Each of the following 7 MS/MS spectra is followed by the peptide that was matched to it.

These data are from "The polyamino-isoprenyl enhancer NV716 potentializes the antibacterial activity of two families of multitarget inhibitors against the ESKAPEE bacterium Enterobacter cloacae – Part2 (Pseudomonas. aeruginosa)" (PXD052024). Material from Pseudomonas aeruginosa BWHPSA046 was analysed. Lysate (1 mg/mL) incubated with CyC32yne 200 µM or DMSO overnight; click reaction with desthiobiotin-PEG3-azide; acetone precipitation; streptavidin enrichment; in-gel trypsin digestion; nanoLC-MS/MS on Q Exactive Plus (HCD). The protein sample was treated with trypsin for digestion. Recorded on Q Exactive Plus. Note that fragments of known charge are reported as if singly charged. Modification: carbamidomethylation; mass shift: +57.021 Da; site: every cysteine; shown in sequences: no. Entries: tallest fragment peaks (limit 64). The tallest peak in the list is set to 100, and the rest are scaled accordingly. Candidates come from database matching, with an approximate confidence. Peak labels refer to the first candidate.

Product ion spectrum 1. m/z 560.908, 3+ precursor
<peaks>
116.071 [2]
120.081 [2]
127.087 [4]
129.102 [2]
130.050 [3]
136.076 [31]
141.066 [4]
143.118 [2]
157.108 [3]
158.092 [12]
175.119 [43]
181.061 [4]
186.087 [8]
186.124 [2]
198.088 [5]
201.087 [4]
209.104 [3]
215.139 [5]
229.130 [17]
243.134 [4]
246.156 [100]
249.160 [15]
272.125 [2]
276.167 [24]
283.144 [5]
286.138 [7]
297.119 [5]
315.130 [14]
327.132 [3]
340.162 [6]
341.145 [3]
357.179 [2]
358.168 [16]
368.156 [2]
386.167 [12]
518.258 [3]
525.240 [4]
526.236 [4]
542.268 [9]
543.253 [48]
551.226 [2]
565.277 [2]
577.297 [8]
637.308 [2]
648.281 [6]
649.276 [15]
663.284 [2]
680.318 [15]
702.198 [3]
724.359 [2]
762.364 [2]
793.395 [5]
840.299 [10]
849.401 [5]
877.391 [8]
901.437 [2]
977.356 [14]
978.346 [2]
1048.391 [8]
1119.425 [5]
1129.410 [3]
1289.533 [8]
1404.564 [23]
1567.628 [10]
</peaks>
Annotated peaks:
ion	m/z
y1	175.12
y2	276.17
y4	551.23
y6	840.30
y7	977.36
y8	1048.39
y9	1119.43
y11	1289.53
y12	1404.56
y13	1567.63
y1-H2O	157.11
y1-NH3	158.09
a2	249.16
int DGI	286.14
int DGIA	357.18
imm Y	136.08
Assignment: LYDGIAAHCECDTR [99%]

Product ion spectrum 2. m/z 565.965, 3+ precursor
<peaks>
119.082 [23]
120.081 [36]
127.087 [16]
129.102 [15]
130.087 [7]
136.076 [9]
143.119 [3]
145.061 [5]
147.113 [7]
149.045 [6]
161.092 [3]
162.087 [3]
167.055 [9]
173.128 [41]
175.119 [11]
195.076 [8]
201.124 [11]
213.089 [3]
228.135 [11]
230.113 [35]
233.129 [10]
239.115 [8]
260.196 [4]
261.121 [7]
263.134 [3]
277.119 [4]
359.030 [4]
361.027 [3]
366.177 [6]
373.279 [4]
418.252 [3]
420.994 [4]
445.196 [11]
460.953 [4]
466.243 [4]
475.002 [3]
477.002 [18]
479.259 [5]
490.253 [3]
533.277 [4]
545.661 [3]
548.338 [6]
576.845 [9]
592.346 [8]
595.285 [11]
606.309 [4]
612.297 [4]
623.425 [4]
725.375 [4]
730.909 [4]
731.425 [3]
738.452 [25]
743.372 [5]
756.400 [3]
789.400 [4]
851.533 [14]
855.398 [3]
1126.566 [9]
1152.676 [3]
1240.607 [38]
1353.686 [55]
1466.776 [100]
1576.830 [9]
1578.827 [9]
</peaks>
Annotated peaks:
ion	m/z
y1	175.12
y3	418.25
y4	533.28
y8++	490.25
y9	1126.57
y10	1240.61
y11	1353.69
y12	1466.78
b2	230.11
y10-NH3++	612.30
y12-NH3++	725.38
y13-H2O	1576.83
y13-NH3++	789.40
b2-NH3	213.09
int LN	228.14
imm F	120.08
Assignment: TQLLNFFALDDSRR [99%]

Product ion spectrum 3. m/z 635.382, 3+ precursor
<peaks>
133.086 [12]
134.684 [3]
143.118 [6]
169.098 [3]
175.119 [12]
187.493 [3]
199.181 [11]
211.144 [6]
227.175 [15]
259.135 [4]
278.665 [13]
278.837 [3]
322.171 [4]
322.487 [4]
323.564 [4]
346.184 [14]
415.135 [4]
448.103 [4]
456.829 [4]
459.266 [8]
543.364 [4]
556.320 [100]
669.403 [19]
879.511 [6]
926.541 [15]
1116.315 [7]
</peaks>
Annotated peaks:
ion	m/z
y1	175.12
y4	346.18
y5	459.27
y6	556.32
y6++	278.67
y7	669.40
y10	926.54
b2	227.18
a2	199.18
int LP	211.14
Assignment: LIIGPGTGLGVGSLLPLGGGR [90%]

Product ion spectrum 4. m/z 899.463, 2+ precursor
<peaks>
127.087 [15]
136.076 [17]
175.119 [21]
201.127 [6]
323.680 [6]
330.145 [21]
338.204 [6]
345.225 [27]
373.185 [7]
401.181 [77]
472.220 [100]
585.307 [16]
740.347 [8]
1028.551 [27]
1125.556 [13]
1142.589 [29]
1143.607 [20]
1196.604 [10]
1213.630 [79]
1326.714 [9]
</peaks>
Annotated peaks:
ion	m/z
y1	175.12
y3	345.23
y10	1028.55
y11	1142.59
y12	1213.63
y13	1326.71
b3	330.15
b4	401.18
b5	472.22
b6	585.31
y11-NH3	1125.56
y12-NH3	1196.60
a4	373.19
Assignment: (pyro)-QAFAALANGNDNLAVAVR [90%]

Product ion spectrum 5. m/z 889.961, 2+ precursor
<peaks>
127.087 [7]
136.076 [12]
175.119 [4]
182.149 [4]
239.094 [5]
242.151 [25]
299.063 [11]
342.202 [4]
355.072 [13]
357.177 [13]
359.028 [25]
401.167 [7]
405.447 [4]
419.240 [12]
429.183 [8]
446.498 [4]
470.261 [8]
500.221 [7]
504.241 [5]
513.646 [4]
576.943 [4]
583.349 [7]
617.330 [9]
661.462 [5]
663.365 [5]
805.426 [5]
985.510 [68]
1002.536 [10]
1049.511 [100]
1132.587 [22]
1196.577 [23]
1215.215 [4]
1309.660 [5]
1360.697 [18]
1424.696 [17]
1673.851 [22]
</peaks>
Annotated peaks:
ion	m/z
y1	175.12
y3	419.24
y7	805.43
y9	1049.51
y10	1196.58
y11	1309.66
y12	1424.70
b3	242.15
b5	470.26
b6	583.35
b13	1360.70
y9-CH4SO	985.51
y10-CH4SO	1132.59
int LID	342.20
Assignment: GALIDLFPM(ox)GSELPFR [99%]

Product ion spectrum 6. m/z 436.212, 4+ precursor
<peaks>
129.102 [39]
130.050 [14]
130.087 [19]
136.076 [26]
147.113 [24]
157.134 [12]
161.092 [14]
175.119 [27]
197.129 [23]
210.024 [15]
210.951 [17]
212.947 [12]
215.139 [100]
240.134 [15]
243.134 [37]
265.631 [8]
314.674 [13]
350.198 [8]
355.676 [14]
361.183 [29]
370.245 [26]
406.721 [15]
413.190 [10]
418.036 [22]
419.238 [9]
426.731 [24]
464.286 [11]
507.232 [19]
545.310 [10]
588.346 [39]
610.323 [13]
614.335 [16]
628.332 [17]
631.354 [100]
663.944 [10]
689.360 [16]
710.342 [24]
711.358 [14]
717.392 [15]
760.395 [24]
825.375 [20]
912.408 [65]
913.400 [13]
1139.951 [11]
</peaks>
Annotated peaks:
ion	m/z
y1	147.11
y5	710.34
y5++	355.68
y6	825.38
y6++	413.19
y7	912.41
y8++	507.23
b3	370.25
b5	628.33
y1-H2O	129.10
y1-NH3	130.09
y4-NH3++	265.63
b2-NH3	240.13
b5-H2O	610.32
imm Y	136.08
Assignment: KQIEETTSDYDREK [99%]

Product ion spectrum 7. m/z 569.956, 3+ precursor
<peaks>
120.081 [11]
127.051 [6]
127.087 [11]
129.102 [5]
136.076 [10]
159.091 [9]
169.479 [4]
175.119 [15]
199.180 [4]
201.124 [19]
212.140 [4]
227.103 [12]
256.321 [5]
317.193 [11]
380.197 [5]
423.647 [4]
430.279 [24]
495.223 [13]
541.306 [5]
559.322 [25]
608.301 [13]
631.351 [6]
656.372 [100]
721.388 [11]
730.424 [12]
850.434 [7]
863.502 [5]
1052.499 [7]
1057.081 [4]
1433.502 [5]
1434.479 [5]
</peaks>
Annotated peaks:
ion	m/z
y1	175.12
y3	317.19
y4	430.28
y5	559.32
y6	656.37
b4	495.22
b5	608.30
b6	721.39
b7	850.43
b9	1052.50
y5-H2O	541.31
a2	201.12
int PE	227.10
int LEH	380.20
Assignment: DLEHLLESDPELAAR [99%]